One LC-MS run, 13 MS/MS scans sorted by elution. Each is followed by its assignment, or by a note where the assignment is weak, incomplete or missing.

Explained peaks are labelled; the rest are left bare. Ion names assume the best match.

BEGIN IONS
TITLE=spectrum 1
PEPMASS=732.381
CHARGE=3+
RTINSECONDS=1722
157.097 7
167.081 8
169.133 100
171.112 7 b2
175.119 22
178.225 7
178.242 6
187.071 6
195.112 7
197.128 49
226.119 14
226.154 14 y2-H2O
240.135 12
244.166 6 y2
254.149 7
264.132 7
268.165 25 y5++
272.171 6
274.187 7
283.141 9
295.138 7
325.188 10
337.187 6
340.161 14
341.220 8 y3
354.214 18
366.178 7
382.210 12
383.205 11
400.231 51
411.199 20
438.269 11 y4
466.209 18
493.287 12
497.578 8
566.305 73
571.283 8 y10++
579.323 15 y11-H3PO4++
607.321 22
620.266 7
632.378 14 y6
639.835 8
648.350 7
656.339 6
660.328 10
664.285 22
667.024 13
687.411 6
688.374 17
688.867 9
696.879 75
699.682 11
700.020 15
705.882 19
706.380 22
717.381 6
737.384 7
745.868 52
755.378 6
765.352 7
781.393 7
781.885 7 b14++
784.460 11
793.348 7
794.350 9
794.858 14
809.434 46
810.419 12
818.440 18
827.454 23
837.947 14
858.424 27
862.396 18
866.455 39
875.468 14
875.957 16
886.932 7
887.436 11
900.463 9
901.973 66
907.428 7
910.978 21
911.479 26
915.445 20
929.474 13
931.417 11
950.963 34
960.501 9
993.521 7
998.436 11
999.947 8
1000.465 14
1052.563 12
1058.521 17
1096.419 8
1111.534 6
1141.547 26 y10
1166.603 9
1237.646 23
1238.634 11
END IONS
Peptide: AVVVSPKEENKAT[Phospho]EPPPPPK via the M+1 peak
ID confidence: 35%

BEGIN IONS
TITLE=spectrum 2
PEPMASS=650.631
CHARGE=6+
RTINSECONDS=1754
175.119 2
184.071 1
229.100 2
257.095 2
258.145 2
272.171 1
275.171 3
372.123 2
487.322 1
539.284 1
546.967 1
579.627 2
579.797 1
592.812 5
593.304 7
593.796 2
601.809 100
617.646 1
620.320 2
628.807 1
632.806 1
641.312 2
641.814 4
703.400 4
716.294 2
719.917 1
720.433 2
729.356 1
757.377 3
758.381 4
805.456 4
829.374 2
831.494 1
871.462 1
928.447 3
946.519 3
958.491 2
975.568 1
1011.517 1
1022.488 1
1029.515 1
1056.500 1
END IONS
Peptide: no reliable match

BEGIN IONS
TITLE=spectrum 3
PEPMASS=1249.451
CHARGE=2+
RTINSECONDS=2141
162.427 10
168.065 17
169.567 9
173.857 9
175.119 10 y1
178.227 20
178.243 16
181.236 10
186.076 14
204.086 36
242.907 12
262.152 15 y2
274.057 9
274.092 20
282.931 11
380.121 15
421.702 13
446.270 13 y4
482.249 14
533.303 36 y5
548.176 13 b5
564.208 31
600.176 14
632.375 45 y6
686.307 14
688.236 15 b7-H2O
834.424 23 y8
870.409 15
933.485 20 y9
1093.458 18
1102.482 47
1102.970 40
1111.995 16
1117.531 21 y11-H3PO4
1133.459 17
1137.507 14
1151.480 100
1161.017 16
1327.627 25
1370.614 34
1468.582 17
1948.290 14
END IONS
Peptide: SC[Carbamidomethyl]DNASAKS[Phospho]S[Phospho]DS[Phospho]DVSDVSAISR
ID confidence: 30%
Lower-ranked matches: SC[Carbamidomethyl]DNAS[Phospho]AKS[Phospho]SDS[Phospho]DVSDVSAISR (25%); SC[Carbamidomethyl]DNAS[Phospho]AKSS[Phospho]DS[Phospho]DVSDVSAISR (15%); S[Phospho]C[Carbamidomethyl]DNASAKS[Phospho]SDS[Phospho]DVSDVSAISR (5%)
The fragments leave the site open.

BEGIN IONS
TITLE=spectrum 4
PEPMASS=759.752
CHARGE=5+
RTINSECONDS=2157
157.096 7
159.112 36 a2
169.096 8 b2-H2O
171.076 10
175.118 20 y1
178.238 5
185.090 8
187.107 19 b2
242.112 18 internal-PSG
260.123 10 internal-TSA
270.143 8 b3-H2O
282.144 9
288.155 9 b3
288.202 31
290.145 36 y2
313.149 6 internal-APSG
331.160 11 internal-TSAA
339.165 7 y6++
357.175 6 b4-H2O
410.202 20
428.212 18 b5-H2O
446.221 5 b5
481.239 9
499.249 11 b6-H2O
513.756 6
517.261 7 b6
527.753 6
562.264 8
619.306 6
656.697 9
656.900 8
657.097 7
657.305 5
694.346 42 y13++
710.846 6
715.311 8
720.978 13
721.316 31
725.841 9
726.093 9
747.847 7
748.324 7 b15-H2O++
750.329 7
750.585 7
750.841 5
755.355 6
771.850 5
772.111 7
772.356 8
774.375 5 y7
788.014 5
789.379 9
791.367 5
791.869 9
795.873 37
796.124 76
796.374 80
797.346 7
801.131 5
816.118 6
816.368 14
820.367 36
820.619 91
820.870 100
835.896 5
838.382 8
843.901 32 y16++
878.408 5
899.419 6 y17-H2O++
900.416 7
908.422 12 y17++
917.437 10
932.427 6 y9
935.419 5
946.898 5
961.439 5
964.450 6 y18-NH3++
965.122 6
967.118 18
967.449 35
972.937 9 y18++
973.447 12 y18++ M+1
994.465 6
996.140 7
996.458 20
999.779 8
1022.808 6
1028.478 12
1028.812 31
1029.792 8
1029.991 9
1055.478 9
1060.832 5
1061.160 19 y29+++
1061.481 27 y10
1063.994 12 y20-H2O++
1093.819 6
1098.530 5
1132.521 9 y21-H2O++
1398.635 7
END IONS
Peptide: SVTSAAPPS[Phospho]PATTHQHSLEEPSN[Deamidated]GIRESAPSGKDDR
ID confidence: 90%

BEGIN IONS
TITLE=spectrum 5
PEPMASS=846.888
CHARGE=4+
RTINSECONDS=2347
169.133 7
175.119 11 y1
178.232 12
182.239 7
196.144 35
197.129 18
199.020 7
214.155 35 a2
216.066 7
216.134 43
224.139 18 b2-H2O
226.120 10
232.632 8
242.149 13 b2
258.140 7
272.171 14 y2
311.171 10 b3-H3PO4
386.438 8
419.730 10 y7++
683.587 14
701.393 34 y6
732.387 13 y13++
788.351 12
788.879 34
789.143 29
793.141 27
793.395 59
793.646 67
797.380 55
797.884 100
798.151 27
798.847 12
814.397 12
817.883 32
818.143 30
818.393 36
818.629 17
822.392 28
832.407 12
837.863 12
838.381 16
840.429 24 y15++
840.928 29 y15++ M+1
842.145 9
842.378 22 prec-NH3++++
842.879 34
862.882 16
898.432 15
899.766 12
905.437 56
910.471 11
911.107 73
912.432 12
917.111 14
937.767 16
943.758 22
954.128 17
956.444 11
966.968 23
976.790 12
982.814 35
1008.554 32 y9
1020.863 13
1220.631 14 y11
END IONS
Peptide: QLS[Phospho]KPLS[Phospho]ERTN[Deamidated]SSDSERSPDLGHSTQIPR via the M+1 peak
ID confidence: 25%
Lower-ranked matches: QLS[Phospho]KPLSERTNS[Phospho]SDSERSPDLGHSTQIPR via the M+2 peak (10%); QLS[Phospho]KPLS[Phospho]ERTNSSDSERSPDLGHSTQIPR via the M+2 peak (10%); QLS[Phospho]KPLSERTNSS[Phospho]DSERSPDLGHSTQIPR via the M+2 peak (10%)

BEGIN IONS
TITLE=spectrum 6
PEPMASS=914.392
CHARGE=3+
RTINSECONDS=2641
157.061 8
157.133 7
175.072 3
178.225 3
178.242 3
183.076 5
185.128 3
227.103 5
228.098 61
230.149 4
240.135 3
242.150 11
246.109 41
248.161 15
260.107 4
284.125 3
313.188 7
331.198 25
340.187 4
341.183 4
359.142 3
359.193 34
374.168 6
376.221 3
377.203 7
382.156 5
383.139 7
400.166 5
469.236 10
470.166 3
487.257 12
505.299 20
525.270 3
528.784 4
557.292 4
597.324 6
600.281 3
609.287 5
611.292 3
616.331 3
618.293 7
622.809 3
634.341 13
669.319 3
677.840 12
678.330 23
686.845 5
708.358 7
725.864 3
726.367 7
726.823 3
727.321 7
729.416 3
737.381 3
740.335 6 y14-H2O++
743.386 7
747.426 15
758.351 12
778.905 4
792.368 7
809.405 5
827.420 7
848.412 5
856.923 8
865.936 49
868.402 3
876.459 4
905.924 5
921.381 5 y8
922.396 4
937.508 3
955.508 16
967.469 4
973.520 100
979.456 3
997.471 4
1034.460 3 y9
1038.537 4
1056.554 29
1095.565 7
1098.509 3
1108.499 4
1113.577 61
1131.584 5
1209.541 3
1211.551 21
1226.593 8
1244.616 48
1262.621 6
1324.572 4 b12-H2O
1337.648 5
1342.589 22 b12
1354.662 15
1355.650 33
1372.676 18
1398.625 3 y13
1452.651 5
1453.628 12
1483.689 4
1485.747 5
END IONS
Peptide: ITY[Phospho]TRSPDGDGVGSGYIEENEDASK via the M+1 peak
ID confidence: 15%
Lower-ranked matches: ITYTRSPDGDGVGSGY[Phospho]IEENEDASK via the M+1 peak (5%); ITYTRSPDGDGVGS[Phospho]GYIEENEDASK via the M+1 peak (5%); ITYTRS[Phospho]PDGDGVGSGYIEENEDASK via the M+1 peak (5%)
The fragments leave the site open.

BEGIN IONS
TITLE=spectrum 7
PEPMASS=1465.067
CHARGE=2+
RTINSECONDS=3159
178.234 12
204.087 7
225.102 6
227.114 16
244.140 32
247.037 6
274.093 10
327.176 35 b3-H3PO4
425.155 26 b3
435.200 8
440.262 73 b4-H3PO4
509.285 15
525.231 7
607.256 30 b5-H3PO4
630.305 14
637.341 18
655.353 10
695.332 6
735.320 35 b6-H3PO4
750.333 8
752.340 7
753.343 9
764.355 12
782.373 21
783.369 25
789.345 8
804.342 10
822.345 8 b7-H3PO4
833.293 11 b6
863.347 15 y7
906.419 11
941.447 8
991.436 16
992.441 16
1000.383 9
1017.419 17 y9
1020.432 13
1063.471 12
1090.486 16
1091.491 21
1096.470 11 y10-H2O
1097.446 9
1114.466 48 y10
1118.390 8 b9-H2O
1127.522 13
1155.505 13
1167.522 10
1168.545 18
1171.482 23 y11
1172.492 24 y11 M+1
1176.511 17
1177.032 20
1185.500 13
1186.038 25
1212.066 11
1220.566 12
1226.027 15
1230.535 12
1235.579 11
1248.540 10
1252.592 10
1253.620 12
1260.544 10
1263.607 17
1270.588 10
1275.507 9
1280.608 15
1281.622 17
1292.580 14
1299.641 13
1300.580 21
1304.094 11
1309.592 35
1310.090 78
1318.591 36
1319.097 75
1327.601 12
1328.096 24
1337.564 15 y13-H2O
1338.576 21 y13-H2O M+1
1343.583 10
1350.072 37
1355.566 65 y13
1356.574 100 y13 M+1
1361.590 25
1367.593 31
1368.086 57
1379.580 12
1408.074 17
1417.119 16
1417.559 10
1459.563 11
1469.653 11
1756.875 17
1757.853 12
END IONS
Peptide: S[Phospho]RTLS[Phospho]QSSESGT[Phospho]LPSGPPGHTMEVSC[Carbamidomethyl]
ID confidence: 25%
Lower-ranked matches: S[Phospho]RTLS[Phospho]QSS[Phospho]ESGTLPSGPPGHTMEVSC[Carbamidomethyl] (15%); S[Phospho]RTLSQS[Phospho]SESGT[Phospho]LPSGPPGHTMEVSC[Carbamidomethyl] (10%); SRT[Phospho]LS[Phospho]QSSESGT[Phospho]LPSGPPGHTMEVSC[Carbamidomethyl] (5%)
The fragments leave the site open.

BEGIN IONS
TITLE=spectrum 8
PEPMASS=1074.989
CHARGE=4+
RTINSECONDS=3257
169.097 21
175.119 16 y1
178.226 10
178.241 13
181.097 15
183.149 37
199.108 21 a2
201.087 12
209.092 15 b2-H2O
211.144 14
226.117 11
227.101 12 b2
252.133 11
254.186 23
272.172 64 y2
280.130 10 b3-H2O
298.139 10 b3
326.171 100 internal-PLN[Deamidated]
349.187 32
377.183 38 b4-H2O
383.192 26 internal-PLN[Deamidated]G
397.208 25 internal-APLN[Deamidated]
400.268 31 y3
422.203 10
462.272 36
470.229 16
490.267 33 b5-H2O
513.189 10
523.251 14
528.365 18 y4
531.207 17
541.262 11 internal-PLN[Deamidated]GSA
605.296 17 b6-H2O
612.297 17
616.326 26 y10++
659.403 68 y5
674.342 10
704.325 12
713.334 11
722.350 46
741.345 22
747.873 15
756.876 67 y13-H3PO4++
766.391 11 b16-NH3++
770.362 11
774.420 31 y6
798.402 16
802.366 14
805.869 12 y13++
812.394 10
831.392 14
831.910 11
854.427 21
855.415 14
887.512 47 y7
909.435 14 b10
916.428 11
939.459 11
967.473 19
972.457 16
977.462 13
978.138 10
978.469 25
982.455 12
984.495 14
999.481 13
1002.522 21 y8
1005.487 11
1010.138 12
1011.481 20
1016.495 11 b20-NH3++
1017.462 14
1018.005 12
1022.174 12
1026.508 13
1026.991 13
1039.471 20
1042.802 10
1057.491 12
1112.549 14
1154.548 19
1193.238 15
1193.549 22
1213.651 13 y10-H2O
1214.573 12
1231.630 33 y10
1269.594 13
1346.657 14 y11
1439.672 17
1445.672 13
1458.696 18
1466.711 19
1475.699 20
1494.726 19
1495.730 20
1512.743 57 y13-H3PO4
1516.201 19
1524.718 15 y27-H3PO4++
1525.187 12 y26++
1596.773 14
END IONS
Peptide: EPAPLN[Deamidated]GSAAELPATKEENQT[Phospho]GPTTTPS[Phospho]DTQDLDMKKPR
ID confidence: 60%
Lower-ranked matches: EPAPLNGS[Phospho]AAELPATKEENQTGPTTTPS[Phospho]DTQDLDMKKPR via the M+1 peak (10%); EPAPLNGSAAELPATKEENQTGPTTT[Phospho]PS[Phospho]DTQDLDMKKPR via the M+1 peak (5%)

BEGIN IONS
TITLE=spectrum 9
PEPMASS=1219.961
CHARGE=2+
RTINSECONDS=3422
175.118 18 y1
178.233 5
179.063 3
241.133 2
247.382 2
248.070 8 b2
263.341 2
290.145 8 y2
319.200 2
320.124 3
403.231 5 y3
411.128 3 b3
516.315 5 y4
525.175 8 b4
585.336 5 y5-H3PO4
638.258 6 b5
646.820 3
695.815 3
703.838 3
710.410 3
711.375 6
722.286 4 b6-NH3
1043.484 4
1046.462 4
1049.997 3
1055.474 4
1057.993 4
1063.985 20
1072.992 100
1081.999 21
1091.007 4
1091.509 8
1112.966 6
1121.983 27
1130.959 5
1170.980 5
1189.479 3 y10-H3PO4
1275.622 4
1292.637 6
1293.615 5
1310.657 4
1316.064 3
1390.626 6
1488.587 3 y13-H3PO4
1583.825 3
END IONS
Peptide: SC[Carbamidomethyl]YNLTNPSDS[Phospho]GRGS[Phospho]S[Phospho]LLDR
ID confidence: 45%
Lower-ranked matches: SC[Carbamidomethyl]YNLTNPS[Phospho]DSGRGS[Phospho]S[Phospho]LLDR (20%); SC[Carbamidomethyl]YNLTNPS[Phospho]DS[Phospho]GRGSS[Phospho]LLDR (15%)
The fragments leave the site open.

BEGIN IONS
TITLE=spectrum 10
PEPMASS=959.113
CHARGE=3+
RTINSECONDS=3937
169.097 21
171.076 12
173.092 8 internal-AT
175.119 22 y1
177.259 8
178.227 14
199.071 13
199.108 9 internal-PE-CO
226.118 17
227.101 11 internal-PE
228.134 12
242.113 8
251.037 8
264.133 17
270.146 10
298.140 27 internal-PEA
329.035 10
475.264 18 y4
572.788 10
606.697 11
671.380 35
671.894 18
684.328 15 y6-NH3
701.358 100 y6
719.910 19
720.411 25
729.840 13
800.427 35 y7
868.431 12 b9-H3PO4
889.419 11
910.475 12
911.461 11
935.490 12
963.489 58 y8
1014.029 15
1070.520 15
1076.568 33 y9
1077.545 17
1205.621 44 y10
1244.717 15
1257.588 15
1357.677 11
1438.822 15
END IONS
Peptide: AAS[Phospho]VRQN[Deamidated]SATESADSIEIYVPEAQTR via the M+1 peak
ID confidence: 60%
Lower-ranked matches: AAS[Phospho]VRQ[Deamidated]NSATESADSIEIYVPEAQTR via the M+1 peak (15%)

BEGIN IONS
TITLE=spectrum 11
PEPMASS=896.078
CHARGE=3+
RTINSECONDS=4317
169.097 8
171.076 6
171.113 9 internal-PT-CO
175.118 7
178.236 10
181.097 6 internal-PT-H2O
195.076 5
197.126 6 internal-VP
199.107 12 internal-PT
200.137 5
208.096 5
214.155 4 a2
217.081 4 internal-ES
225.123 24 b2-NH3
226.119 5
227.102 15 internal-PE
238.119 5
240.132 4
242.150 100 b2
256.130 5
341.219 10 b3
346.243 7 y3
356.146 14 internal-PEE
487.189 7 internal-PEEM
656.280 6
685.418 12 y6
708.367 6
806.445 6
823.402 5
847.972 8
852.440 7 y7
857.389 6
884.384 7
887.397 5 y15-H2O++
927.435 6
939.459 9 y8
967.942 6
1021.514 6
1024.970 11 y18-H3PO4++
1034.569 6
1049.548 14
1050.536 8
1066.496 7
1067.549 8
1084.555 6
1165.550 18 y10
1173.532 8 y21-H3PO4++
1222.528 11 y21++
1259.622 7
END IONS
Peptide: LQVPTPEEMSNLT[Phospho]PESS[Phospho]PELAKK via the M+1 peak
ID confidence: 55%
Lower-ranked matches: LQVPTPEEMSNLT[Phospho]PES[Phospho]SPELAKK via the M+1 peak (10%); LQVPTPEEMS[Phospho]NLTPESS[Phospho]PELAKK via the M+1 peak (10%); LQVPT[Phospho]PEEMSNLTPESS[Phospho]PELAKK via the M+1 peak (5%)
The fragments leave the site open.

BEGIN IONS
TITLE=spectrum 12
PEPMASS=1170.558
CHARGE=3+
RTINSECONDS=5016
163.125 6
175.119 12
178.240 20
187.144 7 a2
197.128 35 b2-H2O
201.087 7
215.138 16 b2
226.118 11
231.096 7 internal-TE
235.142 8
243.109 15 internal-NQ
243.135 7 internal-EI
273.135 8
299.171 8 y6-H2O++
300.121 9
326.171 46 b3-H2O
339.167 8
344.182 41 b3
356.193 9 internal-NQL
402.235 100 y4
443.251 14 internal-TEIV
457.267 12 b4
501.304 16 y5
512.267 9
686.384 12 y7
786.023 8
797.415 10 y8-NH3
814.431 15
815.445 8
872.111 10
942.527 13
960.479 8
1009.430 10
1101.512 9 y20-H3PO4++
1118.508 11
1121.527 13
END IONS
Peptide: ITEIVNQLNALS[Phospho]SLDEDQDDC[Carbamidomethyl]IKQANVPSAK via the M+1 peak
ID confidence: 40%
Lower-ranked matches: ITEIVNQLNALSS[Phospho]LDEDQDDC[Carbamidomethyl]IKQANVPSAK via the M+1 peak (40%); ITEIVN[Deamidated]QLNALS[Phospho]SLDEDQDDC[Carbamidomethyl]IKQANVPSAK (5%); ITEIVNQLN[Deamidated]ALS[Phospho]SLDEDQDDC[Carbamidomethyl]IKQANVPSAK (5%)

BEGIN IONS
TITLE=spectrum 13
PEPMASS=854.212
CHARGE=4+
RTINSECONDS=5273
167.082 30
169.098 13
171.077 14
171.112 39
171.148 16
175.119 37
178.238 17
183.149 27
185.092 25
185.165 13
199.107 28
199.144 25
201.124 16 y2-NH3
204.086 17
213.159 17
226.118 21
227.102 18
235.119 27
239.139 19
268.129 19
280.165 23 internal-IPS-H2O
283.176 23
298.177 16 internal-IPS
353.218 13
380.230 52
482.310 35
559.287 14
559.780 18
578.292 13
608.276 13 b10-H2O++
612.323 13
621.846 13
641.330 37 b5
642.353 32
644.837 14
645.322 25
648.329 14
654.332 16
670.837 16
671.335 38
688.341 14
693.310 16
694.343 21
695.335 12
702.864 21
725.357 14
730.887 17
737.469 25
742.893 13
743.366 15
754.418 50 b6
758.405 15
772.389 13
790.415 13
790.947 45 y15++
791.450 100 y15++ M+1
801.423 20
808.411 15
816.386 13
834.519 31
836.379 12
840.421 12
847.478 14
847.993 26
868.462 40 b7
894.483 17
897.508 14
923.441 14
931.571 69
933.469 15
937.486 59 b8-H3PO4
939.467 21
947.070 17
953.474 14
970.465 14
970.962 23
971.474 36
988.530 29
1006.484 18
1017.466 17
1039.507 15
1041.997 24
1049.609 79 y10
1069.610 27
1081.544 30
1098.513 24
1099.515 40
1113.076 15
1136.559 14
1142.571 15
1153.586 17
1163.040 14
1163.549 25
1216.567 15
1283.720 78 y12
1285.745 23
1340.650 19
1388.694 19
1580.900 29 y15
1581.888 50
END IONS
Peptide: NIRQEINS[Phospho]PTSTVVVIPSIPHPSLNHGLLAK via the M+2 peak
ID confidence: 65%
Lower-ranked matches: NIRQEINSPTS[Phospho]TVVVIPSIPHPSLNHGLLAK via the M+2 peak (15%); NIRQEINSPTST[Phospho]VVVIPSIPHPSLNHGLLAK via the M+2 peak (10%)
The fragments leave the site open.

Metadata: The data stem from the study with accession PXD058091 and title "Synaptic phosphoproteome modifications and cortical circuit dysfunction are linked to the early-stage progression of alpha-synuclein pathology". The sample was sourced from Mus musculus. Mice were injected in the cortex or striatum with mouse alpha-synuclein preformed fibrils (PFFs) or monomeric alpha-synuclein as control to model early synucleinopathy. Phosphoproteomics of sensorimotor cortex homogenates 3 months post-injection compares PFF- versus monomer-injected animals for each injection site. Conditions of this sample: strain: C57; material: sensorimotor cortex homogenate; treatment: alpha-synuclein preformed fibrils; time: 3 months post-injection; extract: phosphopeptide enrichment (PolyMAC). Peptides were produced with trypsin as the protease. Instrument and fragmentation method: Orbitrap Fusion Lumos, HCD.